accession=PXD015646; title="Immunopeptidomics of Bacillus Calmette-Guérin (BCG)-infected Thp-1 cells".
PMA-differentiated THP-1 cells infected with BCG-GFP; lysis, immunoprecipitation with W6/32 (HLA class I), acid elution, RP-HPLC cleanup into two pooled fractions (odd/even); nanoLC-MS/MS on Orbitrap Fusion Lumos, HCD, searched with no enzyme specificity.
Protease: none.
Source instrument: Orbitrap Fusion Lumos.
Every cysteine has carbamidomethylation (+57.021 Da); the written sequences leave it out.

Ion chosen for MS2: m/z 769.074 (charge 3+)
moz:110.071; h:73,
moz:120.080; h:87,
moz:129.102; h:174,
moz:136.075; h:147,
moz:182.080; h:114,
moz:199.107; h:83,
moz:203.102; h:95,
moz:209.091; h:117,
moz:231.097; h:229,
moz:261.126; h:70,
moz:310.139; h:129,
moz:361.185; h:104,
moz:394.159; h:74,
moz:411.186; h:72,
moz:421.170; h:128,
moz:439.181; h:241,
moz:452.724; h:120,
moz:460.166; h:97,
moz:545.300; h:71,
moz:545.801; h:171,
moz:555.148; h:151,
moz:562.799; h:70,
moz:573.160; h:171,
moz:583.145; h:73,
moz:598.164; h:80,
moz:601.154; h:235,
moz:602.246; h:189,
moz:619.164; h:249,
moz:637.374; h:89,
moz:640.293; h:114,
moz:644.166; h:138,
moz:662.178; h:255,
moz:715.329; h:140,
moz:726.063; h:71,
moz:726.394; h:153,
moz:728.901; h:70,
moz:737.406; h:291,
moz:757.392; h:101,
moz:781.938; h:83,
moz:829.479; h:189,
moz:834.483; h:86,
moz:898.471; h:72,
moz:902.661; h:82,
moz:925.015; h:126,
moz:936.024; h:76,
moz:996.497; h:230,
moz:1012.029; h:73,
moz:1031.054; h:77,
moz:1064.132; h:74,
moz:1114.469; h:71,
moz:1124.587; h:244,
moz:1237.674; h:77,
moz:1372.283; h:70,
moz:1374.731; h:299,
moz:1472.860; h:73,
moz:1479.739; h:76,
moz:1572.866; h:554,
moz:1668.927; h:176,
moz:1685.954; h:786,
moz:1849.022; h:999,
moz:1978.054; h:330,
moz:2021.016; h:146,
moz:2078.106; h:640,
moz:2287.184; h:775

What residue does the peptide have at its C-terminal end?
It is tyrosine (Y).

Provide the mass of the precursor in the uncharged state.
The expression (m/z − 1.00728) × 3 evaluates to 2304.200 Da.

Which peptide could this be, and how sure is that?
EPTEYLVVHLKGSLVKDSQY
Confidence: secure

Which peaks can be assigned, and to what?
immonium H at 110.071, immonium Y at 136.075, y1 at 182.080, a2 at 199.107, TE-CO internal at 203.102, b2-H2O at 209.091, TE internal at 231.097, y2 at 310.139, TEY internal at 394.159, b4-H2O at 439.181, y10++ at 562.799, b5-H2O at 602.246, y5 at 640.293, b6-H2O at 715.329, y13-NH3++ at 728.901, y13++ at 737.406, y15-H2O++ at 834.483, y16++ at 925.015, y9 at 996.497, y18-H2O++ at 1031.054, y10 at 1124.587, y11 at 1237.674, y12 at 1374.731, y14 at 1572.866, y15-NH3 at 1668.927, y15 at 1685.954, y16 at 1849.022, y17 at 1978.054

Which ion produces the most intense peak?
Ion y16 is the peak at m/z 1849.022: the last 16 residues (YLVVHLKGSLVKDSQY), charge 1+.

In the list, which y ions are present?
y1, y2, y5, y9, y10, y11, y12, y13, y14, y15, y16 and y17.

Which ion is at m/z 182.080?
m/z: 182.080 | Ion: y1 | Description: the last residue (Y), charge 1+

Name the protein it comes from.
Aminopeptidase N (ANPEP, P15144, Homo sapiens), residues 157 to 176.